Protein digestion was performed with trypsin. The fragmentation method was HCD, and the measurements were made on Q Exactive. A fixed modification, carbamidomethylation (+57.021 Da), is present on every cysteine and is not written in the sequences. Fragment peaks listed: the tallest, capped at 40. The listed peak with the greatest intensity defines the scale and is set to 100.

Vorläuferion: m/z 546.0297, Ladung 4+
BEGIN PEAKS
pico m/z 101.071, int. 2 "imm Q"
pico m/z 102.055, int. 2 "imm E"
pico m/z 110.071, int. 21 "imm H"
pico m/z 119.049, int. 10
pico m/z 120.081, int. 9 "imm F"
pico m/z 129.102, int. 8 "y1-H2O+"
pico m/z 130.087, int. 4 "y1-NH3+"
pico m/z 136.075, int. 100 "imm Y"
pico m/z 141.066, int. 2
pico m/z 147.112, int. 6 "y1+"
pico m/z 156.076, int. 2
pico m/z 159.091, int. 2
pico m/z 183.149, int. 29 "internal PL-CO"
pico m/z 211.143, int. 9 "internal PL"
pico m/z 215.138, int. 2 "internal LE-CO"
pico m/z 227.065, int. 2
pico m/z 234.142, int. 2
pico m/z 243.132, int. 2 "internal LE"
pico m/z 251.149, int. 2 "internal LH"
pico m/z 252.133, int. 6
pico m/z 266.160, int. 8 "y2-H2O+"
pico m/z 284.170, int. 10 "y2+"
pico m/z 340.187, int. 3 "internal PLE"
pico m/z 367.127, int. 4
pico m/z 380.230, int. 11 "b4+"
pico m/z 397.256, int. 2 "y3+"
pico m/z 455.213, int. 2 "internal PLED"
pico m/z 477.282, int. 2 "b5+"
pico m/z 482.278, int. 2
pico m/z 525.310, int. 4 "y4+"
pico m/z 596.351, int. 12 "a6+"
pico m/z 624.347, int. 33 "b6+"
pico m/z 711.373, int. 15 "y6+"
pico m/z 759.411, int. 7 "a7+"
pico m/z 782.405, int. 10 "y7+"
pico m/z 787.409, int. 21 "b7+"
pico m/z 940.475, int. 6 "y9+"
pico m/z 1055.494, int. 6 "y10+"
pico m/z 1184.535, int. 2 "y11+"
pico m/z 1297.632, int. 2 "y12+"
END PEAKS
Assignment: (+26.02)-KGPAPFYPLEDGTAGEQLHK [likely, 70%]
Measured neutral mass: 2180.090 Da